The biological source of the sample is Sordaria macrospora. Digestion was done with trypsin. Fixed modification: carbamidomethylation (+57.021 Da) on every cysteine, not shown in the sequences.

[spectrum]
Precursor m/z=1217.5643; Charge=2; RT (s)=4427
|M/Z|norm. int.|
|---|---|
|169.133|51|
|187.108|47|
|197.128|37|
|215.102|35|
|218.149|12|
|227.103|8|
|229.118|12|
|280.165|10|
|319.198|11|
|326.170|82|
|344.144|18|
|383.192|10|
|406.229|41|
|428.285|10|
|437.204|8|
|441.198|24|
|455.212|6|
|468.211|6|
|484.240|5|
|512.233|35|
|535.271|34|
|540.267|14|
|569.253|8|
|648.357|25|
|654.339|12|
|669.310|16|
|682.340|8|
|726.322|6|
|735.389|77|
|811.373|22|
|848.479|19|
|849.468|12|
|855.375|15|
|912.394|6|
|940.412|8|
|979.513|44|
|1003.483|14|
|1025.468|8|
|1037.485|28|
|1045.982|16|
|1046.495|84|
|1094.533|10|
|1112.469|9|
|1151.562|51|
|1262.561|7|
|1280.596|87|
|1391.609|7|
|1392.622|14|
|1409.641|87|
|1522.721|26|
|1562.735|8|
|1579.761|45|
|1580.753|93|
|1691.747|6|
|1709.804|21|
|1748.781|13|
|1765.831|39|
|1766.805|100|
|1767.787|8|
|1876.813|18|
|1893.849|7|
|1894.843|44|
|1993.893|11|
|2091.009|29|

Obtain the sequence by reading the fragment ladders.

Precursor m/z = 1217.5643, charge = 2+, neutral mass = 2433.114 Da.

y series, C-terminal residue first, counted from water plus a proton (19.018):
y2 218.149: +199.131 = a gap, perhaps A + K
y3 319.198: +101.049 = T
y4 406.229: +87.031 = S
y5 535.271: +129.042 = E
y6 648.357: +113.086 = L/I
y7 735.389: +87.032 = S
y8 848.479: +113.090 = L/I
y9 979.513: +131.034 = M
y10 1094.533: +115.020 = D
y11 1151.562: +57.029 = G
y12 1280.596: +129.034 = E
y13 1409.641: +129.045 = E
y14 1522.721: +113.080 = L/I
y15 1579.761: +57.040 = G
y(n) 1765.831: +186.070 = a gap, perhaps W, or A + D, or E + G
y(n) 2091.009: +325.178 = a gap, not read here
From the last y ion to the whole peptide (MH+): 343.11 = a gap, not read here

Beginning at a proton (1.007), read the b ions from the N-terminus:
b2 215.102: +214.095 = a gap, perhaps D + V
b3 344.144: +129.042 = E
b4 441.198: +97.054 = P
b5 540.267: +99.069 = V
b6 669.310: +129.043 = E
b7 726.322: +57.012 = G
b8 855.375: +129.053 = E
b9 912.394: +57.019 = G
b10 1025.468: +113.074 = L/I

The steps fix [gap 214.095]EPVEGEGLEEGDMLSLEST[gap 199.131], where a mass stands for residues that they leave open. Read L as L or I.

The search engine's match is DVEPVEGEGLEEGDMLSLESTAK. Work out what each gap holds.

214.095 = DV (calculated 214.095)
199.131 = AK (calculated 199.132)
Total: 2433.110 Da calculated, 2433.114 Da from the precursor.

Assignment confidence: high, 99%
Interpreted peaks:
* 1409.64 = y13
* 1280.60 = y12
* 326.17 = VEP internal
* 735.39 = y7
* 1151.56 = y11
* 169.13 = PV-CO internal
* 187.11 = a2
* 1579.76 = y15
* 1894.84 = y18
* 979.51 = y9
* 406.23 = y4
* 1765.83 = y17
* 197.13 = PV internal
* 215.10 = b2
* 512.23 = PVEGE internal
* 535.27 = y5
* 2091.01 = y20
* 1037.49 = y20-NH3++
* 1522.72 = y14
* 648.36 = y6
* 441.20 = b4
* 848.48 = y8
* 344.14 = b3
* 1876.81 = y18-H2O
* 669.31 = b6
* 1045.98 = y20++
* 855.38 = b8
* 540.27 = b5
* 1392.62 = y13-NH3
* 1748.78 = y17-NH3
* 218.15 = y2
* 229.12 = VE internal
* 319.20 = y3
* 1993.89 = y19
* 1094.53 = y10
* 383.19 = PVEG internal
* 1562.74 = y15-NH3
* 227.10 = EP internal
* 1025.47 = b10
* 569.25 = PVEGEG internal
* 726.32 = b7
* 455.21 = EPVE internal
* 1691.75 = y16-NH3
* 912.39 = b9